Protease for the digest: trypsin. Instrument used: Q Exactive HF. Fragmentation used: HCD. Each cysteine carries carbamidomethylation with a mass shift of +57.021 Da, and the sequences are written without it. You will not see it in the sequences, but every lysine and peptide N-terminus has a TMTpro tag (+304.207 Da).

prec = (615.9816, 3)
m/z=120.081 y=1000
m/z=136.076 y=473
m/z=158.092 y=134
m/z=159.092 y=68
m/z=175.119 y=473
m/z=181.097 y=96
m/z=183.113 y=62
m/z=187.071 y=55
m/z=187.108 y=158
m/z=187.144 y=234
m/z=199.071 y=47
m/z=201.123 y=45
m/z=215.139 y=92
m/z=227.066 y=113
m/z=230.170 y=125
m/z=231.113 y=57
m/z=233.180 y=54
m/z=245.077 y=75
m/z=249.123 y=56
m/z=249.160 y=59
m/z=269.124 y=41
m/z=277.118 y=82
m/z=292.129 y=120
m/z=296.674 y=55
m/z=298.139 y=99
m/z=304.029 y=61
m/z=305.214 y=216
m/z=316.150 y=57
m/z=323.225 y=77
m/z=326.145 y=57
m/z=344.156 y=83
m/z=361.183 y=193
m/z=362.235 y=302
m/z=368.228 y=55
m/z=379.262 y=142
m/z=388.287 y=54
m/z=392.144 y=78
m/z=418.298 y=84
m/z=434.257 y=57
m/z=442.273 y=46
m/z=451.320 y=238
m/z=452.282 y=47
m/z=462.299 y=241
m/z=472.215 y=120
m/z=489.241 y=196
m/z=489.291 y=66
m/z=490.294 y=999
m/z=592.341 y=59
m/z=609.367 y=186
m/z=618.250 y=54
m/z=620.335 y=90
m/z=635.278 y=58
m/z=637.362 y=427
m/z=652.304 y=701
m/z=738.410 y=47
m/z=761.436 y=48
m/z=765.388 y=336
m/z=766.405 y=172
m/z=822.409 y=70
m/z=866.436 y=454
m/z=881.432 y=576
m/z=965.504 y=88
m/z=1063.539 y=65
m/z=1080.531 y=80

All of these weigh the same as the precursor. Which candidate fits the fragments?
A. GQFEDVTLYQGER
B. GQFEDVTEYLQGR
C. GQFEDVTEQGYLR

Best fit: A
Matched b and y ions per candidate: 14 for A, 10 for B and 10 for C.

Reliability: confident, 99%
Peak assignments: 120.081 immonium F | 136.076 immonium Y | 158.092 y1-NH3 | 175.119 y1 | 181.097 y3++ | 183.113 VT-H2O internal | 187.071 GE internal | 187.144 TL-CO internal | 201.123 VT internal | 215.139 TL internal | 227.066 ED-H2O internal | 245.077 ED internal | 249.123 FE-CO internal | 277.118 FE internal | 292.129 YQ internal | 298.139 DVT-H2O internal | 305.214 tag ion | 316.150 DVT internal | 344.156 y3-NH3 | 361.183 y3 | 362.235 b1 | 392.144 FED internal | 462.299 a2 | 472.215 y4-NH3 | 489.241 y4 | 490.294 b2 | 609.367 a3 | 620.335 b3-NH3 | 635.278 y5-NH3 | 637.362 b3 | 652.304 y5 | 738.410 a4 | 765.388 y6 | 766.405 b4 | 866.436 y7 | 881.432 b5 | 965.504 y8 | 1063.539 b7-H2O | 1080.531 y9